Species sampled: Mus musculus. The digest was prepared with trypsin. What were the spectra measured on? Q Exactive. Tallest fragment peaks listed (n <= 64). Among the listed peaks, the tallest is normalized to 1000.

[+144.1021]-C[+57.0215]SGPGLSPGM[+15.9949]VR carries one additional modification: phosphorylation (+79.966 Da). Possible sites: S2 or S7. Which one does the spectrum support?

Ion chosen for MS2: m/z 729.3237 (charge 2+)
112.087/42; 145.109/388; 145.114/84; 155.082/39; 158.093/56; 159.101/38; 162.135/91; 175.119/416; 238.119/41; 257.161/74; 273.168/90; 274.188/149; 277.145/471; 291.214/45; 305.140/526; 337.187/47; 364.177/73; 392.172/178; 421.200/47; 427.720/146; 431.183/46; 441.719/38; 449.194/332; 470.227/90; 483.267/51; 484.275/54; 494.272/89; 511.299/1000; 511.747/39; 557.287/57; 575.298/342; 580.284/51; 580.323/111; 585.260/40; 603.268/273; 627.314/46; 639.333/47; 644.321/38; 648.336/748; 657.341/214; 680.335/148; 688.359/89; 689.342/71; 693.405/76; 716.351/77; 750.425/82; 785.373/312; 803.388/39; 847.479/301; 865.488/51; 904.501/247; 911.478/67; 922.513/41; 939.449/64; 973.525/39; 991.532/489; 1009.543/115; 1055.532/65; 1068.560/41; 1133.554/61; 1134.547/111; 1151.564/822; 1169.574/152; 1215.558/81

Result: site S7, [+144.1021]-C[+57.0215]SGPGLS[+79.9663]PGM[+15.9949]VR. Ion evidence (b2 at 392.172, b3 at 449.194 and b5 at 603.268) fits S7, not S2.

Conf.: 99%
Identified fragments:
immonium R-NH3: 112.09
cleaved tag: 145.11
y1-NH3: 158.09
y1: 175.12
y2-NH3: 257.16
y2: 274.19
a1: 277.15
b1: 305.14
a2: 364.18
b2: 392.17
a3: 421.20
b3-H2O: 431.18
b3: 449.19
y5-CH4SO: 511.30
y5: 575.30
b5-H2O: 585.26
b5: 603.27
y6-H3PO4: 644.32
parent-H3PO4^2: 680.34
a6: 688.36
b6: 716.35
b7-H3PO4: 785.37
y9-H3PO4: 911.48
b9-H3PO4: 939.45
y11-H3PO4: 1055.53